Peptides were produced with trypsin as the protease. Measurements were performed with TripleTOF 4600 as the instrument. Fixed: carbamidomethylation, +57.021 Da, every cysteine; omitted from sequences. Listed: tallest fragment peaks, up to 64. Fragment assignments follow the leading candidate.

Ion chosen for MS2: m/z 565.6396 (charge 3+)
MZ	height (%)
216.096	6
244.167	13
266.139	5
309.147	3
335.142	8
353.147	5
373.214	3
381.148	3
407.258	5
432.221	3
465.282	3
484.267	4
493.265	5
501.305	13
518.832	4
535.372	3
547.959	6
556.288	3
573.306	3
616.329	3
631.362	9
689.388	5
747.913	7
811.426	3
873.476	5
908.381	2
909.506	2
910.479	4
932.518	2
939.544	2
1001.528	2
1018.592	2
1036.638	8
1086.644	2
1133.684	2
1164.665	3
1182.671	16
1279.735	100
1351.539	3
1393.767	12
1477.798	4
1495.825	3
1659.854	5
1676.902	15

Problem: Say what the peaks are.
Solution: [(216.096, "internal-TN"), (244.167, "y2"), (501.305, "y4"), (616.329, "y5"), (631.362, "y11-18^2"), (747.913, "y13^2"), (873.476, "y7"), (932.518, "b9-18"), (1164.665, "y10-18"), (1182.671, "y10"), (1279.735, "y11"), (1393.767, "y12"), (1477.798, "y13-17")]

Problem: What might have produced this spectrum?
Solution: EATNPPVIKEDEKPK
How sure: confident, 99%